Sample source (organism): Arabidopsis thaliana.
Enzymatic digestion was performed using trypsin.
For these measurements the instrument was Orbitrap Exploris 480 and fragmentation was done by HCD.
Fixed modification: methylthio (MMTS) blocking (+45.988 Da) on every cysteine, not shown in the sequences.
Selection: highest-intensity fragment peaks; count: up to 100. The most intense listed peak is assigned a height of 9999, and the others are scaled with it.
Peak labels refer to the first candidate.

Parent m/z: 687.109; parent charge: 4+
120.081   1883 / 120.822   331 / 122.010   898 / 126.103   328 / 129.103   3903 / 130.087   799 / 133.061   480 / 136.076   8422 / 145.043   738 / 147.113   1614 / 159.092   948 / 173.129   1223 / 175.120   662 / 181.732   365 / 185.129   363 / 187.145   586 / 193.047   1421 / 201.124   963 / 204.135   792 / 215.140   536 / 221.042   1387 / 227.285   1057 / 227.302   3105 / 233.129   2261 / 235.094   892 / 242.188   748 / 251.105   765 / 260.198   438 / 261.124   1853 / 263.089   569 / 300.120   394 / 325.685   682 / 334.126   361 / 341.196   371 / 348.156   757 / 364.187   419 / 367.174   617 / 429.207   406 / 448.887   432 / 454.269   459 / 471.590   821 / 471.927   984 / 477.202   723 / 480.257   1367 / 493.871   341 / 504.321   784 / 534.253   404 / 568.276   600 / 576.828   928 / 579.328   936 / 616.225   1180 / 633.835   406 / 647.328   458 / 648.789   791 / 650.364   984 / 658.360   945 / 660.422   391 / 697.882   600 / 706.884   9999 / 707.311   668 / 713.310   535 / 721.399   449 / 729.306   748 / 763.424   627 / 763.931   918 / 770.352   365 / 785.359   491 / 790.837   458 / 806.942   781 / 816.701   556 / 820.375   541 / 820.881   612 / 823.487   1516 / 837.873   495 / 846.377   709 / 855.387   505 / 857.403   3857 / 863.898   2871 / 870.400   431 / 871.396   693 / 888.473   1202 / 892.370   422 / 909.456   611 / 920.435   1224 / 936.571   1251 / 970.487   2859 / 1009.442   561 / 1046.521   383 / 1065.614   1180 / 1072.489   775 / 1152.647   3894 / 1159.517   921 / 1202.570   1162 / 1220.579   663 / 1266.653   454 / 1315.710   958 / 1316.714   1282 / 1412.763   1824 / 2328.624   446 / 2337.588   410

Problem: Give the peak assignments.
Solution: 120.081 immonium F, 129.103 y1-H2O, 130.087 y1-NH3, 136.076 immonium Y, 147.113 y1, 173.129 int(SI-CO), 201.124 int(SI), 204.135 y3++, 233.129 int(PY-CO), 242.188 b2, 251.105 int(YS), 260.198 y2, 261.124 int(PY), 300.120 int(PDS), 348.156 int(PYS), 364.187 int(LYS), 429.207 b8++, 454.269 b4, 471.590 y11+++, 471.927 y11+++ iso1, 477.202 int(PYSE), 504.321 y4, 576.828 y9++, 616.225 int(PDSNSD), 658.360 y10++, 660.422 y5, 697.882 y11-H2O++, 706.884 y11++, 763.424 y12++, 763.931 y12++ iso1, 806.942 y13++, 823.487 y6, 857.403 b8, 888.473 y14++, 936.571 y7, 970.487 b9, 1065.614 y8, 1152.647 y9, 1202.570 b11-H2O, 1220.579 b11, 1315.710 y10, 1316.714 y10 iso1, 1412.763 y11

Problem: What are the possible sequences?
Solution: KLPDSNSDLYSIPYSEIYRPFLK - secure, 99%